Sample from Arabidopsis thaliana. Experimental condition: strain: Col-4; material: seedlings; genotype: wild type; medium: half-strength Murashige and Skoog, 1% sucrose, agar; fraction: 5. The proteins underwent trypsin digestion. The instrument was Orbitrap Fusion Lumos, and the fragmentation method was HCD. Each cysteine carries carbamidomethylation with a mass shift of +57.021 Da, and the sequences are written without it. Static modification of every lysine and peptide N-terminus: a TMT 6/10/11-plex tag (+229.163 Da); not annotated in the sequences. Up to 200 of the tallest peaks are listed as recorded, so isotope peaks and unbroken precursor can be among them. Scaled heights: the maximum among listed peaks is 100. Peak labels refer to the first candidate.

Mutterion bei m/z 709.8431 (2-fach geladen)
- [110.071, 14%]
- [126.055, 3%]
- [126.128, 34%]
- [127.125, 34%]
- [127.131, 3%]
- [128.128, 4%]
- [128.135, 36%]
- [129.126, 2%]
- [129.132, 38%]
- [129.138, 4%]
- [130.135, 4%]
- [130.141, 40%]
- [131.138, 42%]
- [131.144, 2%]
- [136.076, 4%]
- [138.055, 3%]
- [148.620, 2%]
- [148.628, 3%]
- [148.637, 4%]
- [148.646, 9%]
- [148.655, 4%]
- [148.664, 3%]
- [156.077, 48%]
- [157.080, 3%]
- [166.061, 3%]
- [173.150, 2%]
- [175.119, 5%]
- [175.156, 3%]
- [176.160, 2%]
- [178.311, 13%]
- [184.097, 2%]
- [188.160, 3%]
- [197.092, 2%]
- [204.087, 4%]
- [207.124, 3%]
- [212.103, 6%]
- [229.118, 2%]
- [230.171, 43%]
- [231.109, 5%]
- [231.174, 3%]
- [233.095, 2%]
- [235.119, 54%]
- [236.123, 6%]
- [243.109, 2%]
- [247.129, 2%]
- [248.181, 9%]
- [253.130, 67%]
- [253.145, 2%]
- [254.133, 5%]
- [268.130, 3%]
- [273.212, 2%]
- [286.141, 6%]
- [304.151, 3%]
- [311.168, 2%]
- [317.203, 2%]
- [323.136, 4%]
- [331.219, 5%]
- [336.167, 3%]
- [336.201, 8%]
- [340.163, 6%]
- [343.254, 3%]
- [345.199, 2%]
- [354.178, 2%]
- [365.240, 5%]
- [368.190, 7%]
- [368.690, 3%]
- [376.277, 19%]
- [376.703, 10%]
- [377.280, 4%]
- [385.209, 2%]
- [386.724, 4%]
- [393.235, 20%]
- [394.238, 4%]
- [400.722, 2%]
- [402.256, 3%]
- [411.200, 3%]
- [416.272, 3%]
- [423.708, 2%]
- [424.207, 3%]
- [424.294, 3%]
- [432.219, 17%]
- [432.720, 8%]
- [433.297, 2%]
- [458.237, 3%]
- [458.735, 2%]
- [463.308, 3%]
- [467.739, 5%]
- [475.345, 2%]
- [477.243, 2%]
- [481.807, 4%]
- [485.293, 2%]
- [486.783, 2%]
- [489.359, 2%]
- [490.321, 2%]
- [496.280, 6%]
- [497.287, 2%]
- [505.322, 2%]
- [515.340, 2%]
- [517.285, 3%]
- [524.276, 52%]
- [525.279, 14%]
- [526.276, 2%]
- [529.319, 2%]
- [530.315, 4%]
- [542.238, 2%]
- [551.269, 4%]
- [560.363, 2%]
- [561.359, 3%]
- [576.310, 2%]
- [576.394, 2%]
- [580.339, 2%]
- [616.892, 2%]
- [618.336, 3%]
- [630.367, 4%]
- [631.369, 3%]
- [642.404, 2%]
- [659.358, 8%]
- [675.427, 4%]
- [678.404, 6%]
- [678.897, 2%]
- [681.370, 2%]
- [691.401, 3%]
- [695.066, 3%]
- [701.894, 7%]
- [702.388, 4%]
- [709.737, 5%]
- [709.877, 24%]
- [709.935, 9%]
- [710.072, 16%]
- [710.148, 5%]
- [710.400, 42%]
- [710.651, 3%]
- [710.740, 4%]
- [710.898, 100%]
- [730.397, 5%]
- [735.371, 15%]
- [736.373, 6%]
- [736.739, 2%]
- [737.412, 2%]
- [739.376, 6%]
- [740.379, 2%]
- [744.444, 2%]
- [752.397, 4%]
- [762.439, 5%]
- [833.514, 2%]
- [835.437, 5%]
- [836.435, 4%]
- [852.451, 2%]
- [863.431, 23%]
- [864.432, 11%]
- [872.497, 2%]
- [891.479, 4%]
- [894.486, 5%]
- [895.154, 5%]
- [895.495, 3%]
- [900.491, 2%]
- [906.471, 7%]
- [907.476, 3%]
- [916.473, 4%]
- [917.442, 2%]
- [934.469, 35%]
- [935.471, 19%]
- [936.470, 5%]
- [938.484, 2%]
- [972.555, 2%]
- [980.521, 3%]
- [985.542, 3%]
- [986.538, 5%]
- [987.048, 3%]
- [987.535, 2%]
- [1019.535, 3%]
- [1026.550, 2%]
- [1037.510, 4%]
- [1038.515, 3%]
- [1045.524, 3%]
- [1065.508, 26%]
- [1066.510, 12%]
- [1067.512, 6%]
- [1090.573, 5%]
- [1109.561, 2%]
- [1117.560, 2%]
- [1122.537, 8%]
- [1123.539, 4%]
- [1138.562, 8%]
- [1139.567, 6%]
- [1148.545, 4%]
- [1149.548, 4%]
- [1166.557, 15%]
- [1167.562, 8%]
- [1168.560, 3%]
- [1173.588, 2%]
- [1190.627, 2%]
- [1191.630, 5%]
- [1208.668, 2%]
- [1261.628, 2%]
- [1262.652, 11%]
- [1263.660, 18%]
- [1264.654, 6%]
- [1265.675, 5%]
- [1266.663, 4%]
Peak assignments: 156.08 y1 +H, 253.13 y2 +P, 354.18 y3 +T, 393.24 b1 +Y, 524.28 b2 +M, 735.37 b4 +PN, 863.43 b5 +Q, 934.47 b6 +A, 1065.51 b7 +M, 1166.56 b8 +T, 235.12 y2-H2O, 336.17 y3-H2O, 917.44 b6-NH3, 1148.55 b8-H2O, 365.24 a1, 496.28 a2, 835.44 a5, 906.47 a6, 1037.51 a7, 1138.56 a8, 340.16 int(PNQ), 411.20 int(PNQA), 542.24 int(PNQAM), 110.07 Imm-H, 136.08 Imm-Y, 230.17 tag ion, 126.13 tag reporter, 127.13 tag reporter, 127.13 tag reporter, 128.13 tag reporter, 128.14 tag reporter, 129.13 tag reporter, 129.13 tag reporter, 129.14 tag reporter, 130.14 tag reporter, 130.14 tag reporter, 131.14 tag reporter, 131.14 tag reporter, 157.08 y1 isotope, 231.17 tag ion isotope, 236.12 y2-H2O isotope, 254.13 y2 isotope, 394.24 b1 isotope, 497.29 a2 isotope, 525.28 b2 isotope, 736.37 b4 isotope, 836.44 a5 isotope, 864.43 b5 isotope, 907.48 a6 isotope, 935.47 b6 isotope, 936.47 b6 2nd isotope, 1038.52 a7 isotope, 1066.51 b7 isotope, 1067.51 b7 2nd isotope, 1139.57 a8 isotope, 1149.55 b8-H2O isotope, 1167.56 b8 isotope, 1168.56 b8 2nd isotope
Best match: YMPNQAMTPH
Reliability: confident
Mods: only the fixed ones
Chemical formula: C59[13C]4H96N15[15N]O17S2
Intensity explained: 54%
Cleavages seen: 8 of 9
Order not fixed by the main ion series: P3-N4